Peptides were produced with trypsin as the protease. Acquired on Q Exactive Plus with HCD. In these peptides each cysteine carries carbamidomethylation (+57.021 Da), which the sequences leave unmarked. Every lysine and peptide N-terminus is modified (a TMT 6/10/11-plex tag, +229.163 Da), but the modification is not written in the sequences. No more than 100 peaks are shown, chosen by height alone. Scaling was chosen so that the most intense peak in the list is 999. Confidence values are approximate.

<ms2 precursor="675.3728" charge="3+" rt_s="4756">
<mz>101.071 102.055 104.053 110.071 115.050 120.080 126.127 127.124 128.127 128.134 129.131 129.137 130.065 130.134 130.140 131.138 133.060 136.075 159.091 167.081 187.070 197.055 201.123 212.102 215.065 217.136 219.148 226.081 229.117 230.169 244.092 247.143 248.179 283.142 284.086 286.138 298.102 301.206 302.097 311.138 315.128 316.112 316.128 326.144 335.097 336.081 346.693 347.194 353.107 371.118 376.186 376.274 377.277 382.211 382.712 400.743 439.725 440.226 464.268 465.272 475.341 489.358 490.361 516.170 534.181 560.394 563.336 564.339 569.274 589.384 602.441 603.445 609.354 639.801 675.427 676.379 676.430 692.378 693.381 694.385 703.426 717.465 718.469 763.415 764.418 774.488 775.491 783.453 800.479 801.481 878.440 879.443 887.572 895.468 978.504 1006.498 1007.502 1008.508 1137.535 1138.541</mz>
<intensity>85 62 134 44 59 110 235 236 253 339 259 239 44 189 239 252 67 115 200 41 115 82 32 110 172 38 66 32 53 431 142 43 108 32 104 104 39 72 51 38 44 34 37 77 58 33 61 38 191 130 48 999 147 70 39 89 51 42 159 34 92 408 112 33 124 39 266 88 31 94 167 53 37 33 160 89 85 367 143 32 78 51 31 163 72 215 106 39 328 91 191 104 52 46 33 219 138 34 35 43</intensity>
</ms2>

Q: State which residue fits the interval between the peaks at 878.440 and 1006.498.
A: The spacing of 128.058 matches glutamine (Q), whose residue mass is 128.059.

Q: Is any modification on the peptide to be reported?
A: Yes. Present: deamidation on N6.

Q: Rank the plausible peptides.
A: AYVEAN(deam)QMLGDLIK
How sure: secure, 99%

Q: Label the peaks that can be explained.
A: 101.071 is imm Q, 102.055 is imm E, 104.053 is imm M, 126.127 is tag reporter, 127.124 is tag reporter, 128.127 is tag reporter, 128.134 is tag reporter, 129.131 is tag reporter, 129.137 is tag reporter, 130.134 is tag reporter, 130.140 is tag reporter, 131.138 is tag reporter, 136.075 is imm Y, 187.070 is internal AN(deam), 201.123 is internal VE-28, 229.117 is internal VE, 230.169 is whole tag, 244.092 is internal N(deam)Q, 286.138 is internal LGD, 298.102 is internal EAN(deam)-18, 301.206 is b1, 315.128 is internal AN(deam)Q, 316.112 is internal EAN(deam), 376.274 is y1, 377.277 is y1 M+1, 464.268 is b2, 465.272 is b2 M+1, 489.358 is y2, 490.361 is y2 M+1, 563.336 is b3, 564.339 is b3 M+1, 602.441 is y3, 603.445 is y3 M+1, 692.378 is b4, 693.381 is b4 M+1, 694.385 is b4 M+2, 717.465 is y4, 718.469 is y4 M+1, 763.415 is b5, 764.418 is b5 M+1, 774.488 is y5, 775.491 is y5 M+1, 878.440 is b6, 879.443 is b6 M+1, 887.572 is y6, 978.504 is a7, 1006.498 is b7, 1007.502 is b7 M+1, 1008.508 is b7 M+2, 1137.535 is b8, 1138.541 is b8 M+1